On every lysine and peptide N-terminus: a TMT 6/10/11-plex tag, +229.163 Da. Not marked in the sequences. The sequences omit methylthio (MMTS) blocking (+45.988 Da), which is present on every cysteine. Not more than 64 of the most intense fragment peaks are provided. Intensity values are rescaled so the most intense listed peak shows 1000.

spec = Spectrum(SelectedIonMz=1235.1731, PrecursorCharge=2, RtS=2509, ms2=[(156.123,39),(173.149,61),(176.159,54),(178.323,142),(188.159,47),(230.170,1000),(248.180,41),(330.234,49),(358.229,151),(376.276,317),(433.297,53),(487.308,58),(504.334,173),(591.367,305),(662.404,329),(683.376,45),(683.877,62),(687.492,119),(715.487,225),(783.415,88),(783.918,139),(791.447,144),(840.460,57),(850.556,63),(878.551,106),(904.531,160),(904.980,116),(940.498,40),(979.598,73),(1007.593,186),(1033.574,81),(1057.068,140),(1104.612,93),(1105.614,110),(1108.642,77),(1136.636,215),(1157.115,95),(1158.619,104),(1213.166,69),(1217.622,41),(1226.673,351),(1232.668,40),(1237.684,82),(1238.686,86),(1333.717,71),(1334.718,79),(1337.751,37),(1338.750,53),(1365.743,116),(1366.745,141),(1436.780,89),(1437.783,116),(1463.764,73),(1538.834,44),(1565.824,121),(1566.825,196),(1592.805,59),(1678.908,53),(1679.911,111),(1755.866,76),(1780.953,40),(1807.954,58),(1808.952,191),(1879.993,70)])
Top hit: QKYEETQAELEASQK
Estimated confidence: very strong
Other possibilities: none
PTMs: only the fixed ones
Molecular formula: C99[13C]12H180N23[15N]3O36
Calculated mass: 2468.3367 Da
Precursor mass error: -2.1 ppm
Bonds covered: 14 of 14
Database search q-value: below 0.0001
Organism: Mus musculus
Order not shown by the fragments: none
Peak identities:
| m/z | ion |
|---|---|
| 230.170 | cleaved tag |
| 1226.673 | precursor-NH3^2+ |
| 662.404 | y4 |
| 376.276 | y1 |
| 591.367 | y3 |
| 715.487 | b2 |
| 1136.636 | b5 |
| 1566.825 | b9 isotope |
| 1007.593 | b4 |
| 504.334 | y2 |
| 904.531 | y6 |
| 358.229 | b1 |
| 791.447 | y5 |
| 1366.745 | b7 isotope |
| 783.918 | b9^2+ isotope |
| 1565.824 | b9 |
| 687.492 | a2 |
| 1437.783 | b8 isotope |
| 1365.743 | b7 |
| 1105.614 | y8 isotope |
| 878.551 | b3 |
| 1104.612 | y8 |
| 1436.780 | b8 |
| 783.415 | b9^2+ |
| 1238.686 | b6 isotope |
| 1237.684 | b6 |
| 1033.574 | y7 |
| 1334.718 | y10 isotope |
| 1108.642 | a5 |
| 979.598 | a4 |
| 1333.717 | y10 |
| 850.556 | a3 |
| 683.877 | b7^2+ isotope |
| 487.308 | y2-NH3 |
| 1807.954 | b11 |
| 1338.750 | a7 isotope |
| 1678.908 | b10 |
| 330.234 | a1 |
| 683.376 | b7^2+ |
| 1232.668 | y9 |
| 1337.751 | a7 |

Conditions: The sample analysed here came from Mus musculus. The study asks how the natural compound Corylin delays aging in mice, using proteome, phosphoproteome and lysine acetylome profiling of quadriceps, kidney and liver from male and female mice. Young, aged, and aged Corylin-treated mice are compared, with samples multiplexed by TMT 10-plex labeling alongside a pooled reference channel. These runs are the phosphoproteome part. Sample details: strain: C57BL/6J; material: quadriceps muscle; extract: TiO2 phosphopeptide enrichment (acetyl-lysine flow-through); sex: female; mixed groups: young, aged, aged + Corylin, pooled reference. The peptides come from proteins digested with trypsin. Run on Orbitrap Fusion Lumos.